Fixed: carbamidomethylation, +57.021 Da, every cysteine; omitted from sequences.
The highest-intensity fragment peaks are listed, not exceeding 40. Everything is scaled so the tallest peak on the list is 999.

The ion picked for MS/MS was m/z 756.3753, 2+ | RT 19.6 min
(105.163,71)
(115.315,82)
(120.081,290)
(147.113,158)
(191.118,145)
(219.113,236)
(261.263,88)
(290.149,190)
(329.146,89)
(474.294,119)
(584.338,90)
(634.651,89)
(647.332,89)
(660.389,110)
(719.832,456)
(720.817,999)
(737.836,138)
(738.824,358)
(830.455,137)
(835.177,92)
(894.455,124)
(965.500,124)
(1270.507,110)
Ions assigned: y1 147.113; y4 474.294; y6 660.389; y8 894.455; y9 965.500; y12^2 647.332; b2 219.113; b3 290.149; a2 191.118; internal-AEQ 329.146; F immonium 120.081
Possible identities:
1. FAAEQASM[Oxidation]SVDVIK (prob. 0.99)
PTMs: oxidation on M8; Chemical formula: C65H106N16O23S; Precursor error: +1.5 ppm; Bond coverage: 7 of 13; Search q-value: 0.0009; Measured neutral mass: 1510.736 Da; Residues the ladder does not order: F1-A2, E4-Q5, S7-M8, S9-V10, D11-I13

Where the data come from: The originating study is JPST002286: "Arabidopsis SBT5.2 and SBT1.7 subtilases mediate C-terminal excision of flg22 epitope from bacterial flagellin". The study sought Arabidopsis apoplastic proteases that cleave bacterial flagellin at the C-terminus of the flg22 epitope. Proteins secreted into submerged culture medium were separated by native two-dimensional electrophoresis, active gel pieces were found with a fluorescence-quenching substrate and identified by in-gel digestion proteomics. Flagellin digests made with medium from wild-type and subtilase mutant plants were compared, and the leaf apoplast proteome was compared with the submerged culture medium proteome. The sample: organism: Arabidopsis thaliana; strain: Columbia; material: native 2D gel piece of submerged culture medium; genotype: wild type; medium: B5 liquid medium with 1% sucrose; extract: in-gel Lys-C/trypsin digest; in-gel activity: negative control spot. Protein cleavage by trypsin. The fragmentation method was HCD, and the measurements were made on Q Exactive.